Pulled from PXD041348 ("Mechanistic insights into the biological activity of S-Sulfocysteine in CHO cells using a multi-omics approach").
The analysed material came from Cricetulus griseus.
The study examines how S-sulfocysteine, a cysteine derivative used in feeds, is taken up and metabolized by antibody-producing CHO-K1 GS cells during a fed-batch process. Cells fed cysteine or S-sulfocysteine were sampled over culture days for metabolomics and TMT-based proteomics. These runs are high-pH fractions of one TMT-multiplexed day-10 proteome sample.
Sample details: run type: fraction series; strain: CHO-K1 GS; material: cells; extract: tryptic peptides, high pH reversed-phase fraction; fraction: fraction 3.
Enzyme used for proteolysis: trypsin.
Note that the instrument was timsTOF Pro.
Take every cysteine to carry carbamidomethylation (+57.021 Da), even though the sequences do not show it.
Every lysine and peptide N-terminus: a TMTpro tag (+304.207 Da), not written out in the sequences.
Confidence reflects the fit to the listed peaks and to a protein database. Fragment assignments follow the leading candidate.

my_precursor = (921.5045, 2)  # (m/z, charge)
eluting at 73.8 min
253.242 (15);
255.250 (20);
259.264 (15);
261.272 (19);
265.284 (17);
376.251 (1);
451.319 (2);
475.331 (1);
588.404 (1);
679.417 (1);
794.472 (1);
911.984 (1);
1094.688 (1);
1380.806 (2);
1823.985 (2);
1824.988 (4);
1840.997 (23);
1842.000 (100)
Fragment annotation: 451.319 [y1]; 794.472 [y5]; 376.251 [b1]; 588.404 [b3]; 1842.000 [precursor]
Call: AVINCADNTGAK
Probability: 90%
Elemental formula: C65[13C]14H134N18[15N]4O25S
Calculated monoisotopic mass: 1840.9962 Da
Explained intensity: 47%
Specificity: one end was not made by the enzyme
Order taken from the database: V2-I3, N4-D7, N8-A11